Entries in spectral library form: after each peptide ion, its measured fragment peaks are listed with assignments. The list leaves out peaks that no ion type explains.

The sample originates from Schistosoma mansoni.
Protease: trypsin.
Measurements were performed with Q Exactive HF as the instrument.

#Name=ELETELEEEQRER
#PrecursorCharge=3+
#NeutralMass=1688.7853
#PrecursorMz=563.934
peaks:
175.119 | 333 y1; 203.102 | 103 int(ET-CO); 213.087 | 304 int(ET-H2O);
215.138 | 901 a2; 225.123 | 276 b2-H2O; 231.097 | 227 int(ET);
243.133 | 232 b2; 294.663 | 45 y4²⁺; 354.166 | 75 b3-H2O;
359.185 | 42 y5²⁺; 423.706 | 125 y6²⁺; 443.236 | 58 y3-NH3;
455.214 | 82 b4-H2O; 571.296 | 137 y4-NH3; 588.316 | 39 y4;
700.340 | 184 y5-NH3; 829.378 | 290 y6-NH3; 958.421 | 405 y7-NH3;
975.447 | 289 y7; 1071.502 | 153 y8-NH3; 1088.532 | 537 y8;
1199.562 | 194 y9-H2O; 1217.575 | 354 y9; 1318.620 | 841 y10;
1429.653 | 551 y11-H2O; 1447.664 | 1000 y11
Est. probability: 0.99